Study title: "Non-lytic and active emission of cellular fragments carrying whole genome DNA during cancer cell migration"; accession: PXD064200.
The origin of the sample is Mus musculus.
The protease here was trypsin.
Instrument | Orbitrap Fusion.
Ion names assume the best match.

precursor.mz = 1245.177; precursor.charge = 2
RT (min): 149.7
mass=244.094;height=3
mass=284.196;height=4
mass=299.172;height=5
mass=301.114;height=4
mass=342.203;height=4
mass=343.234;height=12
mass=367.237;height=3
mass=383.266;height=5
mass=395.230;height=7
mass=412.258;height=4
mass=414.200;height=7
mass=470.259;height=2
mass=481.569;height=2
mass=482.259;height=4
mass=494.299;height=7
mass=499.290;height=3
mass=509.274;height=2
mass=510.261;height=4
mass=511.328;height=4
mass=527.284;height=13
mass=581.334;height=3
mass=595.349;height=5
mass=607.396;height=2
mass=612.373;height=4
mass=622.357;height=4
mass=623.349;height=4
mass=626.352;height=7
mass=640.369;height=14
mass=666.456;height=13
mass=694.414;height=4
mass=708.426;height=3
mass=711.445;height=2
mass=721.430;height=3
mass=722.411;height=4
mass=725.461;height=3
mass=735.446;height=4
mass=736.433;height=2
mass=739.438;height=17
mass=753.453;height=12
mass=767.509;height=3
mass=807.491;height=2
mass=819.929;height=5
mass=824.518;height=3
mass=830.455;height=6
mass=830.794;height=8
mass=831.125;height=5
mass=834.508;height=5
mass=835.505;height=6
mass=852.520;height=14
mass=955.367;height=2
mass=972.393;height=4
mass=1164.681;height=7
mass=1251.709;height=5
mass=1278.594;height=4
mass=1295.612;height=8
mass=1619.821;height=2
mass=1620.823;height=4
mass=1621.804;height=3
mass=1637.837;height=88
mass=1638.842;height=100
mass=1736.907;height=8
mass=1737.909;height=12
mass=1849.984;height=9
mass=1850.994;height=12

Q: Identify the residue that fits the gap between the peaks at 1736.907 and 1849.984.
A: For a gap of 113.077, the match is leucine or isoleucine (L/I), with residue mass 113.084.

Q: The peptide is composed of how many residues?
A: The peptide is 22 residues long.

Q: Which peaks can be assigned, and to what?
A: y3 +PVK = 343.234 | y6 +PLL = 666.456 | y7 +T = 767.509 | y10 +PWN = 1164.681 | y11 +S = 1251.709 | y11++ = 626.352 | y14 +PC[Carboxymethyl]Q = 1637.837 | y15 +V = 1736.907 | y16 +L = 1849.984 | b3 +LLD = 342.203 | b4 +Q = 470.259 | b5 +G = 527.284 | b6 +I = 640.369 | b7 +L = 753.453 | b8 +V = 852.520 | y14-H2O = 1619.821 | y14-NH3 = 1620.823 | b5-H2O = 509.274 | b5-NH3 = 510.261 | b6-H2O = 622.357 | b6-NH3 = 623.349 | b7-H2O = 735.446 | b7-NH3 = 736.433 | b8-H2O = 834.508 | a5 = 499.290 | a6 = 612.373 | a7 = 725.461 | internal DQ = 244.094 | internal GIL = 284.196 | internal QGI = 299.172 | internal DQG = 301.114 | internal GILV = 383.266 | internal QGIL = 412.258 | internal LDQG = 414.200 | b8-H2O isotope = 835.505 | y14 isotope = 1638.842 | y15 isotope = 1737.909 | y16 isotope = 1850.994

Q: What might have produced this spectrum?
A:
1. LLDQGILVPC[Carboxymethyl]QSPWNTPLLPVK (near certain, 99%)

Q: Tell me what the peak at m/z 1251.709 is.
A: m/z 1251.709, ion y11, the last 11 residues (SPWNTPLLPVK), charge 1+.

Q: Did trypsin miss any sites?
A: The peptide contains none.

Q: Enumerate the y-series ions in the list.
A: y3, y6, y7, y10, y11, y14, y15 and y16.